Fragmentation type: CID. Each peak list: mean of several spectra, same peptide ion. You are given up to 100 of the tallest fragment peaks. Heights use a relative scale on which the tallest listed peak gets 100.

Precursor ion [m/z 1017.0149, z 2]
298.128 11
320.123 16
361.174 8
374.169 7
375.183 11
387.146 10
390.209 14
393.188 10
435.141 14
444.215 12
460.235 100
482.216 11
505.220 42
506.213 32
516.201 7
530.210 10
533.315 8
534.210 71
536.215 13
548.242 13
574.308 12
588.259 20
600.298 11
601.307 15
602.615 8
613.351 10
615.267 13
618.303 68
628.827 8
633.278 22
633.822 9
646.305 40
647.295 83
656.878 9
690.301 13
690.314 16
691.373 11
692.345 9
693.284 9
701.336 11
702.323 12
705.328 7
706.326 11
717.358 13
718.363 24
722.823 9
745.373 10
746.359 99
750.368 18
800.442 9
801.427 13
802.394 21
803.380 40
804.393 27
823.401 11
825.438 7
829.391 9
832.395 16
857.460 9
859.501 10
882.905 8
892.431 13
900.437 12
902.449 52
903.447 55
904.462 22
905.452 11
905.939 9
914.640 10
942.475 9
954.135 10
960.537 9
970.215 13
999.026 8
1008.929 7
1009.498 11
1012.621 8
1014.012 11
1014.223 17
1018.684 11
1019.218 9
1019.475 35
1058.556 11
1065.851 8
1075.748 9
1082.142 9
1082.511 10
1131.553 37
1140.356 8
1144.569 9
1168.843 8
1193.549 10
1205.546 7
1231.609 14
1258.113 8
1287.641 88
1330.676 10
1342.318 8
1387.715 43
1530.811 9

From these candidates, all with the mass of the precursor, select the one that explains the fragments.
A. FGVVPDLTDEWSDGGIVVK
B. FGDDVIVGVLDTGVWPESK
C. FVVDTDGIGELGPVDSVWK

B
Number of matched b and y ions: 1 for A, 17 for B and 1 for C.

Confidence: high, 99%
Marked peaks: 320.123 b3, 387.146 internal GDDV, 435.141 b4, 444.215 internal TGVW, 460.235 y4, 506.213 a5, 516.201 b5-H2O, 534.210 b5, 646.305 y5, 647.295 b6, 718.363 a7, 745.373 y6, 746.359 b7, 802.394 y7, 803.380 b8, 804.393 b8 13C, 857.460 y16 2+, 902.449 b9, 903.447 y8, 904.462 y8 13C, 905.452 y8 13C2, 905.939 y17-H2O 2+, 1131.553 y10, 1231.609 b12, 1287.641 y12, 1387.715 b14